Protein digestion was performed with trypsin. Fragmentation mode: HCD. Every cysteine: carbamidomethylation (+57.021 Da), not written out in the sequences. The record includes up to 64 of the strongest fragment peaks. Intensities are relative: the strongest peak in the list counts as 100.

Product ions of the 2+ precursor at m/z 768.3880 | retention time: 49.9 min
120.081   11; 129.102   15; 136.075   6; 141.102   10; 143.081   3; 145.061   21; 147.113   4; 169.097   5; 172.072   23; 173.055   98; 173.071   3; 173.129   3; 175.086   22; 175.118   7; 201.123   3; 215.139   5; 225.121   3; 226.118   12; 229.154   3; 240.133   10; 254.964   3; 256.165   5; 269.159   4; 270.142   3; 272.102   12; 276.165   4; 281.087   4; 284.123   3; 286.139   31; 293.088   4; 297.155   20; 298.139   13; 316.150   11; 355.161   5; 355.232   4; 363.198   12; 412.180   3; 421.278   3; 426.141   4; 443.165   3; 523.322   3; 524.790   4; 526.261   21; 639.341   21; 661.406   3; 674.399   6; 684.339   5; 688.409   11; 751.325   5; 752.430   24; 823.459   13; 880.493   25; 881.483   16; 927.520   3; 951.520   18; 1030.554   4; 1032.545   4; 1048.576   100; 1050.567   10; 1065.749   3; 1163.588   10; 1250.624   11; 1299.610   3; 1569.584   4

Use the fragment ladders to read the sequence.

The uncharged mass of the precursor at m/z 768.3880 (2+) is 1534.761 Da.

In the y series, reading runs from the C-terminus and begins at water plus a proton (19.018):
y1 175.118: +156.100 = R
y3 363.198: +188.080 = a mass that would fit G + M, or S + T
y4 526.261: +163.063 = Y
y5 639.341: +113.080 = L/I
y6 752.430: +113.089 = L/I
y7 823.459: +71.029 = A
y8 880.493: +57.034 = G
y9 951.520: +71.027 = A
y10 1048.576: +97.056 = P
y11 1163.588: +115.012 = D
y12 1250.624: +87.036 = S
Step from the last y ion to MH+: 285.14 = a mass that would fit E + R, or V + W

b ions in order from the N-terminus, measured from a proton (1.007):
b? 173.055: +172.048 = a mass that would fit D + G
b? 286.139: +113.084 = L/I

These singly charged ions give only part of the sequence: [172.048 Da]LSDPAGALLY[188.080 Da]R. Each L may be isoleucine.

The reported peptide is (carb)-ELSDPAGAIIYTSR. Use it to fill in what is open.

- (carb)-E: calculated 172.048, observed 172.048
- TS: calculated 188.080, observed 188.080
Peptide mass: 1534.763 Da (calculated).

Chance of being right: 99%
Matched peaks: 175.12 y1; 363.20 y3; 526.26 y4; 639.34 y5; 752.43 y6; 823.46 y7; 880.49 y8; 951.52 y9; 1048.58 y10; 524.79 y10^2; 1163.59 y11; 1250.62 y12; 173.06 b1; 286.14 b2; 1030.55 y10-H2O; 355.16 b3-H2O; 145.06 a1; 141.10 internal PA-CO; 169.10 internal PA; 173.13 internal LS-CO; 201.12 internal LS; 226.12 internal PAG; 284.12 internal DPA; 297.16 internal PAGA; 298.14 internal LSD-H2O; 316.15 internal LSD; 355.23 internal GAII; 523.32 internal PAGAII; 136.08 imm(Y)